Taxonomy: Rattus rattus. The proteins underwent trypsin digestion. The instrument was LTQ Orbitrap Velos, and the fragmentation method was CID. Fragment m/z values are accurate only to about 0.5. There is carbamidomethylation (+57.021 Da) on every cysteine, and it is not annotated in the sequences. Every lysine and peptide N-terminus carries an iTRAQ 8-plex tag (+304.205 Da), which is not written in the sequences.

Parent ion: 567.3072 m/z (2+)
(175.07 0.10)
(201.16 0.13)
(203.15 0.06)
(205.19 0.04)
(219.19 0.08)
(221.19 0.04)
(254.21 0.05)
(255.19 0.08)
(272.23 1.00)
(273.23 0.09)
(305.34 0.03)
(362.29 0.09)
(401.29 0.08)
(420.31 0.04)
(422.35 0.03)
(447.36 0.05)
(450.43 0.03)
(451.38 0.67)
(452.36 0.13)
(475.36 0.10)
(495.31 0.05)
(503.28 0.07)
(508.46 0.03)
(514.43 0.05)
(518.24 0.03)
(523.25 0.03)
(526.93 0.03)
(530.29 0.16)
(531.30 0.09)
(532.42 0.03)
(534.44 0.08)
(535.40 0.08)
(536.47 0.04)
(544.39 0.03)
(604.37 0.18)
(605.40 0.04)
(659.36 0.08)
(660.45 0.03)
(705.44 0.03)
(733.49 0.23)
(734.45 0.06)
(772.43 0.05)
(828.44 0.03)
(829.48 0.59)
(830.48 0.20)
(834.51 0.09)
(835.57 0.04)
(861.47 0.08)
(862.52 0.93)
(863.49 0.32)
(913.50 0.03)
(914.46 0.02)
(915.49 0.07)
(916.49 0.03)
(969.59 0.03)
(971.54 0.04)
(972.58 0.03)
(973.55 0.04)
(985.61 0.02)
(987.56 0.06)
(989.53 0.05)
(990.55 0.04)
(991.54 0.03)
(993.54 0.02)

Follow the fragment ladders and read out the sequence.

The precursor, m/z 567.3072 with charge state 2+, has neutral mass 1132.600 Da.

y ions read from the C-terminal end; the starting point is water plus a proton (19.018):
y1 175.07: +156.05 = R
y2 272.23: +97.16 = P
y3 401.29: +129.06 = E
y4 530.29: +129.00 = E
y5 659.36: +129.07 = E
y6 772.43: +113.07 = L/I
What is left from the last y ion to MH+: 361.18 = G with the terminal +304.21

The b ladder begins at 1.007 (a proton) and is read from the N-terminus:
b1 362.29: +361.28 = G with the terminal +304.21
b2 475.36: +113.07 = L/I
b3 604.37: +129.01 = E
b4 733.49: +129.12 = E
b5 862.52: +129.03 = E
The gap from the last b ion to the whole peptide (MH+, less water) is 253.08, which corresponds to a gap that could be P + R

It matches GLEEEPR, which is 1132.603 Da by calculation. Telling L from I takes more than these masses.

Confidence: 0.99
Fragment assignments: 175.07 -> y1 | 254.21 -> y2-18 | 255.19 -> y2-17 | 272.23 -> y2 | 362.29 -> b1 | 401.29 -> y3 | 447.36 -> a2 | 475.36 -> b2 | 530.29 -> y4 | 604.37 -> b3 | 605.40 -> b3 isotope | 659.36 -> y5 | 660.45 -> y5 isotope | 705.44 -> a4 | 733.49 -> b4 | 734.45 -> b4 isotope | 772.43 -> y6 | 834.51 -> a5 | 862.52 -> b5 | 863.49 -> b5 isotope